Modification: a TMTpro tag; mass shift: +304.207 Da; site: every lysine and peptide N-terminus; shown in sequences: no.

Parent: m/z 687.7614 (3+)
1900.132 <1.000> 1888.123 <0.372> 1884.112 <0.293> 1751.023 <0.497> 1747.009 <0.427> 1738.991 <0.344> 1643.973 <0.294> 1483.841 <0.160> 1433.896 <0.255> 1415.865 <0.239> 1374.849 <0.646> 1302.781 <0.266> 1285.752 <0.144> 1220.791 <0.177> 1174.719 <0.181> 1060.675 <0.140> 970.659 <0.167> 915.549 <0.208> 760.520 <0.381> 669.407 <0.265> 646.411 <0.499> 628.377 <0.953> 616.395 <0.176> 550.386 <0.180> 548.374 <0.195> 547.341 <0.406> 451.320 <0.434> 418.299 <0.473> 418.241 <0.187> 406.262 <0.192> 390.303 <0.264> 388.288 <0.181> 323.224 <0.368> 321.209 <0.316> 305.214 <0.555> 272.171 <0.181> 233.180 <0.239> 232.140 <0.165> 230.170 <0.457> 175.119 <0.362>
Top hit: IEVLQNKPLSVGR [very strong]
Modified residues: only the fixed ones | Calculated monoisotopic mass: 2060.2603 Da | Precursor error: +1.0 ppm | Matched intensity: 41% | Bonds covered: 10 of 12 | Taxon: Mus musculus | Residues the ladder does not order: P8-L9, S10-V11
Fragment assignments: [(175.119, "y(1) +R"), (232.140, "y(2) +G"), (418.241, "y(4) +SV"), (628.377, "y(6) +PL"), (1060.675, "y(7) +K"), (1174.719, "y(8) +N"), (1302.781, "y(9) +Q"), (1415.865, "y(10) +L"), (1643.973, "y(12) +EV"), (418.299, "b(1) +I"), (547.341, "b(2) +E"), (646.411, "b(3) +V"), (1433.896, "b(7)"), (1285.752, "y(9)-NH3"), (390.303, "a(1)"), (305.214, "tag ion")]

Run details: Sample: Mus musculus. Sample details: strain: C57BL/6J; genotype: wild type; mixed in run: ages 6, 15, 24 and 30 months. Digestion of the proteins employed trypsin. Note that the instrument was Orbitrap Fusion Lumos.